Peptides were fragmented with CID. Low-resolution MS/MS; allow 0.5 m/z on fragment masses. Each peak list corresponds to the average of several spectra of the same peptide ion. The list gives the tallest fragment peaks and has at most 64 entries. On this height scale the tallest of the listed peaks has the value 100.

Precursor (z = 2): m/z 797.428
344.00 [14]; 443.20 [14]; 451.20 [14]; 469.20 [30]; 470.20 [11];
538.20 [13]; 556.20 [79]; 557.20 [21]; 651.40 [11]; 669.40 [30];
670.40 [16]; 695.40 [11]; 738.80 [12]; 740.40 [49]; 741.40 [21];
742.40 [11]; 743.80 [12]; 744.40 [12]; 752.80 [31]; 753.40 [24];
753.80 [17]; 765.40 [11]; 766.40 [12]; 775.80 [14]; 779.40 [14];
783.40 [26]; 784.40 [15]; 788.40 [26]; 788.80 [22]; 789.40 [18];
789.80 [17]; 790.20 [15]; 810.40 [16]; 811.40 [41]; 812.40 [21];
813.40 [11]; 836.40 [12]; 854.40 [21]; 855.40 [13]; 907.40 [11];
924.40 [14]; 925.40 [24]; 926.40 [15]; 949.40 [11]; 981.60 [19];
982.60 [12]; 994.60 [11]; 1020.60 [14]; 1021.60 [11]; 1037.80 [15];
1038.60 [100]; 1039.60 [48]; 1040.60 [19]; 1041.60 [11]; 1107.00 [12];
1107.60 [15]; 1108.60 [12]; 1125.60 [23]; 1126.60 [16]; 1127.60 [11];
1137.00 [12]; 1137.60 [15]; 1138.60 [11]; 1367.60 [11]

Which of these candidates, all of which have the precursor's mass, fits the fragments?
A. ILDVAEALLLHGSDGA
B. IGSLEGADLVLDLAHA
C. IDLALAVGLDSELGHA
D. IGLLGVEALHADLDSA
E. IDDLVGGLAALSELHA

Answer E: IDDLVGGLAALSELHA. Number of matched b and y ions: 3 for A, 7 for B, 5 for C, 6 for D and 16 for E.

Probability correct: 99%
Fragment annotation: 344.00 [b3], 451.20 [y4-H2O], 469.20 [y4], 470.20 [y4 isotope], 538.20 [y5-H2O or b5-H2O], 556.20 [y5 or b5], 669.40 [y6], 740.40 [y7], 741.40 [y7 isotope], 752.80 [b15 2+], 765.40 [b8-H2O], 783.40 [b8], 784.40 [b8 isotope], 788.40 [parent-H2O 2+], 811.40 [y8], 812.40 [y8 isotope], 836.40 [b9-H2O], 854.40 [b9], 855.40 [b9 isotope], 907.40 [b10-H2O], 924.40 [y9], 925.40 [b10], 926.40 [b10 isotope], 981.60 [y10], 982.60 [y10 isotope], 1020.60 [b11-H2O], 1021.60 [b11-H2O isotope], 1038.60 [y11 or b11], 1107.60 [b12-H2O], 1108.60 [b12-H2O isotope], 1125.60 [b12], 1126.60 [b12 isotope], 1137.60 [y12], 1138.60 [y12 isotope], 1367.60 [b14]